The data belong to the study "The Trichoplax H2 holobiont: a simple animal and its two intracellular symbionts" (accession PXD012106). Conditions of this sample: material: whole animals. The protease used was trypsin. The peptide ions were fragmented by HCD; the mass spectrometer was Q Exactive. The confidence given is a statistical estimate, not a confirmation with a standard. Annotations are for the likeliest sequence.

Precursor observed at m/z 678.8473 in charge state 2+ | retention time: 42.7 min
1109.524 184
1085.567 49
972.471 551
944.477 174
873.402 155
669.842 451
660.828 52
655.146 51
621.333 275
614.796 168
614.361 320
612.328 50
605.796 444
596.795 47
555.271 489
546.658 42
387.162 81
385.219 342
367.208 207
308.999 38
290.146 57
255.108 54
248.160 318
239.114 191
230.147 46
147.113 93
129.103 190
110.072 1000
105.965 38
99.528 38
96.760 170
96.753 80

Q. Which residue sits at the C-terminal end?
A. K = lysine.

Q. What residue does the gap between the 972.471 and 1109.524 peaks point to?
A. The observed gap, 137.053, agrees with the residue mass of histidine (H), 137.059.

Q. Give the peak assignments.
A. 147.11 is y1, 248.16 is y2, 385.22 is y3, 1085.57 is y11, 621.33 is y12^2, 387.16 is b3, 873.40 is b9, 972.47 is b10, 1109.52 is b11, 555.27 is b11^2, 605.80 is b12^2, 129.10 is y1-H2O, 230.15 is y2-H2O, 367.21 is y3-H2O, 612.33 is y12-H2O^2, 255.11 is b2-NH3, 596.80 is b12-H2O^2, 944.48 is a10, 669.84 is p-H2O^2, 239.11 is internal HT, 110.07 is immonium H

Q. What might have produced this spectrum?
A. DRDIASASGVHTK (high, 99%)

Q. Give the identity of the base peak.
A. m/z 110.072, ion immonium H, the immonium ion of histidine.